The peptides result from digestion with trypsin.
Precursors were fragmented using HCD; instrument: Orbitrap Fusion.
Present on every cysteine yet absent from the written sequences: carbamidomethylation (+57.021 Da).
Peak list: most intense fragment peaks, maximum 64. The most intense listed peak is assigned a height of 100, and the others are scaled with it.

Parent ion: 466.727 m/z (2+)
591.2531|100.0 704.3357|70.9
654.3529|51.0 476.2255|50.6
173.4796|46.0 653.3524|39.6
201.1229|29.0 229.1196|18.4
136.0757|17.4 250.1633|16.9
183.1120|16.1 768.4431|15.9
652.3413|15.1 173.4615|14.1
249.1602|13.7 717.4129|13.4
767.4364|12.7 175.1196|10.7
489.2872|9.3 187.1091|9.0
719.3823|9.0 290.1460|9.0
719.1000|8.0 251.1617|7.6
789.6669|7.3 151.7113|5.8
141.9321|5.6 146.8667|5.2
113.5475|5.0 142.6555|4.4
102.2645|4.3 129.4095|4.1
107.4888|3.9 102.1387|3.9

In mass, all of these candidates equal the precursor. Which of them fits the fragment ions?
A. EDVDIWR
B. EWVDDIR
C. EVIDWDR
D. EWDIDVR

Result: C, EVIDWDR.

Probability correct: 0.99
Peak labels:
175.1196 y1
201.1229 a2
229.1196 b2
290.1460 y2
476.2255 y3
591.2531 y4
704.3357 y5